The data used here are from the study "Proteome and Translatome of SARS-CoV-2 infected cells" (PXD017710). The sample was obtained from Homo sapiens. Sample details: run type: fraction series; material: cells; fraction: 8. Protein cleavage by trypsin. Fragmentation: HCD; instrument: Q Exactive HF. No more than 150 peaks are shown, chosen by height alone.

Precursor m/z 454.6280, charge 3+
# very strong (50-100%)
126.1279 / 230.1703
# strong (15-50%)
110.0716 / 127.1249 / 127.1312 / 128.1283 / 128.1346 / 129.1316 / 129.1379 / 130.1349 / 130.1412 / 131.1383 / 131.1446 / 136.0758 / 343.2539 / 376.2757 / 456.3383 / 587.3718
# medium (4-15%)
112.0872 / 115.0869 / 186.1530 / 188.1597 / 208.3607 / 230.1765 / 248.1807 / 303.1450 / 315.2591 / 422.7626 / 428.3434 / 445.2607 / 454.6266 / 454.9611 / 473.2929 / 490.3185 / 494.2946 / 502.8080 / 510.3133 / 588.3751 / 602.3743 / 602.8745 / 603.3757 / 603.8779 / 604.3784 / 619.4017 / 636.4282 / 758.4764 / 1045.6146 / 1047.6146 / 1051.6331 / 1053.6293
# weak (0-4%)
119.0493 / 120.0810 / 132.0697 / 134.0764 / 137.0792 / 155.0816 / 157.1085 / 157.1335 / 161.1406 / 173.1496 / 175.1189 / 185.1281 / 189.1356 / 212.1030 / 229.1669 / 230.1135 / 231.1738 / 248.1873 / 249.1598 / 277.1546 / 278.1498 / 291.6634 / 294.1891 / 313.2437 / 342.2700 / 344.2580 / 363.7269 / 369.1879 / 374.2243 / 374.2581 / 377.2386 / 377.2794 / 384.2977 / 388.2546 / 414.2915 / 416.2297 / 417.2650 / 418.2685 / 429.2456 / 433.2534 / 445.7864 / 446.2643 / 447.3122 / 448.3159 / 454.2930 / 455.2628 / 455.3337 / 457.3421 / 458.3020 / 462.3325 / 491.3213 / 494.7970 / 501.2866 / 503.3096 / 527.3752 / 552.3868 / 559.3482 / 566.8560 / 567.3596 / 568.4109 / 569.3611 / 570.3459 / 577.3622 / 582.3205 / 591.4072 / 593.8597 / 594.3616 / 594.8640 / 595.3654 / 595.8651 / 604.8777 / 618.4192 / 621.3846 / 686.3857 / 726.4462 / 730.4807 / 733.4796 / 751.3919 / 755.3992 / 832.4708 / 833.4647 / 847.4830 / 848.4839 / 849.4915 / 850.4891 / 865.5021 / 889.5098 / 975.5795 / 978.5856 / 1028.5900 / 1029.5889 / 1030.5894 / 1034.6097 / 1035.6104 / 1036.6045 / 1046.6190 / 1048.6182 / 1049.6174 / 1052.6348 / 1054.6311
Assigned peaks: y1 +K(tmt) at 376.2757, y2 +N at 490.3185, y3 +P at 587.3718, y3(2+) at 294.1891, y6(2+) +LYR at 510.3133, b1 +(tmt)-L at 343.2539, b2 +L at 456.3383, b3 +Y at 619.4017, b4(2+) +R at 388.2546, y2-NH3 at 473.2929, y3-H2O at 569.3611, y3-NH3 at 570.3459, y4-NH3 at 726.4462, y4-NH3(2+) at 363.7269, y5-NH3 at 889.5098, y5-NH3(2+) at 445.2607, b4-NH3 at 758.4764, a1 at 315.2591, a2 at 428.3434, a3 at 591.4072, parent(3+) at 454.6266, internal LYR at 433.2534, imm(R-NH3) at 112.0872, imm(Y) at 136.0758, intact tag at 230.1703, reporter at 126.1279, reporter at 127.1249, reporter at 127.1312, reporter at 128.1283, reporter at 128.1346, reporter at 129.1316, reporter at 129.1379, reporter at 130.1349, reporter at 130.1412, reporter at 131.1383, reporter at 131.1446, imm(Y) 13C at 137.0792, intact tag 13C at 231.1738, b1 13C at 344.2580, y1 13C at 377.2794, parent(3+) 13C at 454.9611, b2 13C at 457.3421, y2 13C at 491.3213, y3 13C at 588.3751
Best hit: (tmt)-LLYRPNK(tmt)
Match confidence: very high, 99%
Other candidates: none
Modified residues: a TMT 6/10/11-plex tag on the N-terminus and a TMT 6/10/11-plex tag on K7
Molecular formula: C58[13C]8H110N14[15N]2O14
Theoretical neutral mass: 1360.8597 Da
Error: +1.8 ppm
Intensity explained: 70%
Bonds covered: 6 of 6
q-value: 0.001
From protein: Kinase D-interacting substrate of 220 kDa (KIDINS220, Q9ULH0)
Residues: 396-402
Species: Homo sapiens
Observed mass: 1360.862 Da
Residues the ladder does not order: none